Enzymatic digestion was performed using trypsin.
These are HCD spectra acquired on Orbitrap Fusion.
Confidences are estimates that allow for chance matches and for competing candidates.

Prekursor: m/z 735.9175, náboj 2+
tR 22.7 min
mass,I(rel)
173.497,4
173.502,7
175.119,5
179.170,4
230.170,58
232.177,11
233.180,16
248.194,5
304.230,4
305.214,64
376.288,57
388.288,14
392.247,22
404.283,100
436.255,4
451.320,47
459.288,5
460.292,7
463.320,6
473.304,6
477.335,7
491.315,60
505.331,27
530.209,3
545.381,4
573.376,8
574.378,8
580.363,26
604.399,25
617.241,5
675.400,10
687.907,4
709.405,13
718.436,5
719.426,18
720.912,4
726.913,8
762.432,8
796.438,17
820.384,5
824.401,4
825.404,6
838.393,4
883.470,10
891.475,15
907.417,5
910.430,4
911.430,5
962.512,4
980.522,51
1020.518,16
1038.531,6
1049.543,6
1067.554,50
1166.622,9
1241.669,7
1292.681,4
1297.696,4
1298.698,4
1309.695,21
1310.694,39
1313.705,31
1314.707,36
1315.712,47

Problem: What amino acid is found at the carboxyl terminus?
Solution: Lysine, K.

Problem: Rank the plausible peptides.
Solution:
1. [TMTpro]-VSPSSEEK[TMTpro]: 0.99

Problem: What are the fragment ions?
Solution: cleaved tag (305.214), a1 (376.288), b1 (404.283), y1 (451.320), a2 (463.320), b2-H2O (473.304), b2 (491.315), internal-PSSEE (530.209), y2 (580.363), b4 (675.400), y3 (709.405), precursor-H2O++ (726.913), b5 (762.432), y4 (796.438), y5 (883.470), b6 (891.475), y6-H2O (962.512), y6 (980.522), b7 (1020.518), y7-H2O (1049.543), y7 (1067.554)